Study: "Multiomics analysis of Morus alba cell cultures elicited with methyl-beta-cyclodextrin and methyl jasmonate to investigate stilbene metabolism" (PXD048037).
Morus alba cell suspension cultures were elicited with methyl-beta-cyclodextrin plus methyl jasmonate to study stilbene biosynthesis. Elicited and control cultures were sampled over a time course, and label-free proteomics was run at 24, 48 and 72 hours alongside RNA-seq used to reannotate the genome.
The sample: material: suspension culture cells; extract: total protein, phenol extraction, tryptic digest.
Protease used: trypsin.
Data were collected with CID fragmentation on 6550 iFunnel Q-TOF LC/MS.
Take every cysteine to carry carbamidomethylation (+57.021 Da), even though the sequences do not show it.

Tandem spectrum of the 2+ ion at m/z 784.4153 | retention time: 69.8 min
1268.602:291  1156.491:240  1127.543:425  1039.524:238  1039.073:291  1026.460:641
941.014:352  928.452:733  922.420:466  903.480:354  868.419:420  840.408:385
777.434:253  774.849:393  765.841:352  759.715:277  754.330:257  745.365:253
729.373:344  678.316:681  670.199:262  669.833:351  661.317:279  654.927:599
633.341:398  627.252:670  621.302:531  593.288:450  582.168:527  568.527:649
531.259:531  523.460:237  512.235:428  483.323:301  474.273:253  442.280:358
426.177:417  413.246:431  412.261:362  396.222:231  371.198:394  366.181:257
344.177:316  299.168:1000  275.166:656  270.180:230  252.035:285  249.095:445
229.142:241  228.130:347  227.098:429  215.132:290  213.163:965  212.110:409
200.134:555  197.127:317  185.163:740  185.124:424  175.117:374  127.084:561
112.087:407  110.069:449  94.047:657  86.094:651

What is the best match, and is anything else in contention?
VLEVAQHLGESMVR
Chance of being right: 0.98

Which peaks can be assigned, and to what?
86.094 -> L/I immonium | 110.069 -> H immonium | 112.087 -> R-NH3 immonium | 175.117 -> y1 | 185.163 -> a2 | 213.163 -> b2 | 299.168 -> int. VAQ | 474.273 -> b9^2 | 621.302 -> y5 | 669.833 -> y12-NH3^2 | 678.316 -> y6 | 777.434 -> b7 | 928.452 -> y8 | 1127.543 -> y10